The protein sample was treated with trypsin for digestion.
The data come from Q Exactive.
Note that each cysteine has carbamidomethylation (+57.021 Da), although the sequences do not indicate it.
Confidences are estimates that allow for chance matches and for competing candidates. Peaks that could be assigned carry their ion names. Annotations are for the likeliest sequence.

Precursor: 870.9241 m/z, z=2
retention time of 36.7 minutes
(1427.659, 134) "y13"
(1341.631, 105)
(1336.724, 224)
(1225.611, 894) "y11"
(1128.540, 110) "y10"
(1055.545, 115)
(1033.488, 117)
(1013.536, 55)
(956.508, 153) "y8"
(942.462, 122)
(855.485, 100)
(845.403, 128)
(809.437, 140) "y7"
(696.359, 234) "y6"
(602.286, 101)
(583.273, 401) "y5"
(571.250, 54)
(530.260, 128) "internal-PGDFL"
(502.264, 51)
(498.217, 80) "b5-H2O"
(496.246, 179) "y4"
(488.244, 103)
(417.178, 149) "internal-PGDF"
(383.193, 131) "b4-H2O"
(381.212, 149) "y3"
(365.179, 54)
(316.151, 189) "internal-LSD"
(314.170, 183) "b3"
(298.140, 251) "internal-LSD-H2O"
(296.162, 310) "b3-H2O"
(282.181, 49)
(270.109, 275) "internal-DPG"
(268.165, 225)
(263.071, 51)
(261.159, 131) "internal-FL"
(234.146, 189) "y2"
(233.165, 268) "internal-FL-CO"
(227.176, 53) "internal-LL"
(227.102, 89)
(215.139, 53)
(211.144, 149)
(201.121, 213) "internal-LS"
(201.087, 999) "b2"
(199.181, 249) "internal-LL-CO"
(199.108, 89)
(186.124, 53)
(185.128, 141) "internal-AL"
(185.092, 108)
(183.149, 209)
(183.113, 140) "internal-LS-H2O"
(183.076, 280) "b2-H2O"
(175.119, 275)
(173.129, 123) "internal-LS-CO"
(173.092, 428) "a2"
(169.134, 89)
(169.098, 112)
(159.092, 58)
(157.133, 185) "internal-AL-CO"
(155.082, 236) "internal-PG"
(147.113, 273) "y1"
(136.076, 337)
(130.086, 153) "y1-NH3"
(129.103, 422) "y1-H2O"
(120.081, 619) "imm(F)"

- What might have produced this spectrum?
  EALSDPGDFLLSDFSK
Estimated confidence: confident

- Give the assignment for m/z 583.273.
  m/z 583.273 = y5; the last 5 residues (SDFSK), charge 1+.

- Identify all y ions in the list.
  y1, y2, y3, y4, y5, y6, y7, y8, y10, y11 and y13.